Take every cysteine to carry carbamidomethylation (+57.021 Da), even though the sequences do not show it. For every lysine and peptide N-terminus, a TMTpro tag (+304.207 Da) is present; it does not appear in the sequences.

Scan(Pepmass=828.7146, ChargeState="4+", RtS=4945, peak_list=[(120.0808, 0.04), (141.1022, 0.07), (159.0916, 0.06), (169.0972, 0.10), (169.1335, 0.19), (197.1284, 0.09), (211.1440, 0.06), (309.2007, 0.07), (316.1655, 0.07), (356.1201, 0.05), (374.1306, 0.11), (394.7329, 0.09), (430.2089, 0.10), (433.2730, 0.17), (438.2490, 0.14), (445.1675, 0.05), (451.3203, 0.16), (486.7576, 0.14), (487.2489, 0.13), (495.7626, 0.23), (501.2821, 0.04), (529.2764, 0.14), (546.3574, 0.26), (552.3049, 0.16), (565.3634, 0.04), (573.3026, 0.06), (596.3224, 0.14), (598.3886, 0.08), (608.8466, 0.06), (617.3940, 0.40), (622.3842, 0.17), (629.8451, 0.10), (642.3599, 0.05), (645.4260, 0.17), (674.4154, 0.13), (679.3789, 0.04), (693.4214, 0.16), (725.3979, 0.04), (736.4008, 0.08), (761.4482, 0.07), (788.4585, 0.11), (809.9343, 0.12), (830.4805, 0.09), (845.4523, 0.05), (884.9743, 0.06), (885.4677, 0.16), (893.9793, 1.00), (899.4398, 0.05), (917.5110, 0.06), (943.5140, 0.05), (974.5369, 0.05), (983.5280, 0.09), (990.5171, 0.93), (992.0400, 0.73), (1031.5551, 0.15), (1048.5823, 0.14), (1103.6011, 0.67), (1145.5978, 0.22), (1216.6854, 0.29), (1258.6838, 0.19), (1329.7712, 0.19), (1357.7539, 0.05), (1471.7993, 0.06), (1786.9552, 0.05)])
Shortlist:
1. QLAGNSDLILPVPAFNVINGGSHAGNK, almost certain
Calculated monoisotopic mass: 3310.8283 Da
Precursor error: +0.3 ppm
Intensity explained: 84%
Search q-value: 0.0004
Species: Mus musculus
Neutral mass: 3310.829 Da
Order taken from the database: S6-D7
Peak annotations:
- 451.3203: y1 +K
- 565.3634: y2 +N
- 622.3842: y3 +G
- 693.4214: y4 +A
- 830.4805: y5 +H
- 917.5110: y6 +S
- 974.5369: y7 +G
- 1031.5551: y8 +G
- 1145.5978: y9 +N
- 573.3026: y9++
- 1258.6838: y10 +I
- 629.8451: y10++
- 1357.7539: y11 +V
- 679.3789: y11++
- 1471.7993: y12 +N
- 736.4008: y12++
- 809.9343: y13++ +F
- 845.4523: y14++ +A
- 1786.9552: y15 +P
- 893.9793: y15++
- 596.3224: y15+++
- 943.5140: y16++ +V
- 992.0400: y17++ +P
- 1048.5823: y18++ +L
- 433.2730: b1 +Q
- 546.3574: b2 +L
- 617.3940: b3 +A
- 674.4154: b4 +G
- 788.4585: b5 +N
- 990.5171: b7 +SD
- 1103.6011: b8 +L
- 1216.6854: b9 +I
- 1329.7712: b10 +L
- 884.9743: y15-H2O++
- 885.4677: y15-NH3++
- 983.5280: y17-NH3++
- 141.1022: int. PA-CO
- 169.0972: int. PA
- 169.1335: int. PV-CO
- 197.1284: int. PV
- 211.1440: int. LP
- 316.1655: int. PAF
- 374.1306: int. GNSD
- 430.2089: int. PAFN
- 529.2764: int. PAFNV
- 642.3599: int. PAFNVI
- 120.0808: Imm-F

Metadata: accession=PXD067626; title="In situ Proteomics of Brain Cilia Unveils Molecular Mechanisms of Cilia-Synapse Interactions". The sample comes from Mus musculus. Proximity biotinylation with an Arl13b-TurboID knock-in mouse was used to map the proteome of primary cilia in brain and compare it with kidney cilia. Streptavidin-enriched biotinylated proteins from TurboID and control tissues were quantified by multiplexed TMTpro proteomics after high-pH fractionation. Digestion: trypsin. Fragmentation: HCD.